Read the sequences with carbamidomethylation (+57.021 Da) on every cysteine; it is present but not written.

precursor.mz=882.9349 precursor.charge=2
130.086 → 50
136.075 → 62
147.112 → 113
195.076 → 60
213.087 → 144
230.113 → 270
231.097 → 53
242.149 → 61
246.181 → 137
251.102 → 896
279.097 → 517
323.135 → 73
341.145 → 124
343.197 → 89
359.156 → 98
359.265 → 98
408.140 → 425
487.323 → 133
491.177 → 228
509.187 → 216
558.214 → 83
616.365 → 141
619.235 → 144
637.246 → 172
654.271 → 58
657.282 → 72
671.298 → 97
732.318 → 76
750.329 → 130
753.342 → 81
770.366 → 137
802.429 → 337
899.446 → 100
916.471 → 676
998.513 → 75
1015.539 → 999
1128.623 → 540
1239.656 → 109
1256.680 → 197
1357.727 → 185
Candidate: DYETQIVNGEEQIVK
Conf.: 99%
Other contenders: none
Calculated monoisotopic mass: 1763.8578 Da
Intensity explained: 92%
Taxon: Prevotella intermedia
Observed mass: 1763.855 Da
Stretches of unproven order: D1-Y2, G9-E10
Peak labels: 130.086 y1-NH3, 136.075 imm Y, 147.112 y1, 213.087 int. ET-H2O, 230.113 int. TQ, 231.097 int. ET, 242.149 int. QI, 246.181 y2, 251.102 a2, 279.097 b2, 341.145 int. ETQ-H2O, 343.197 int. TQI, 359.156 int. ETQ, 359.265 y3, 408.140 b3, 487.323 y4, 491.177 b4-H2O, 509.187 b4, 616.365 y5, 619.235 b5-H2O, 637.246 b5, 732.318 b6-H2O, 750.329 b6, 802.429 y7, 899.446 y8-NH3, 916.471 y8, 998.513 y9-NH3, 1015.539 y9, 1128.623 y10, 1239.656 y11-NH3, 1256.680 y11, 1357.727 y12

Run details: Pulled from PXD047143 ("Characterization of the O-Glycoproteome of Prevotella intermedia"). Species: Prevotella intermedia ATCC 25611 = DSM 20706. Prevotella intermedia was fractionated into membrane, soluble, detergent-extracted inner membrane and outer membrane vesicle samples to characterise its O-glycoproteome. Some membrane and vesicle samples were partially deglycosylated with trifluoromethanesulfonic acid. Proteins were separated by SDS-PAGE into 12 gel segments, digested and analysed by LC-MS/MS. Proteins were proteolysed with trypsin. Acquisition instrument: Orbitrap Fusion Lumos.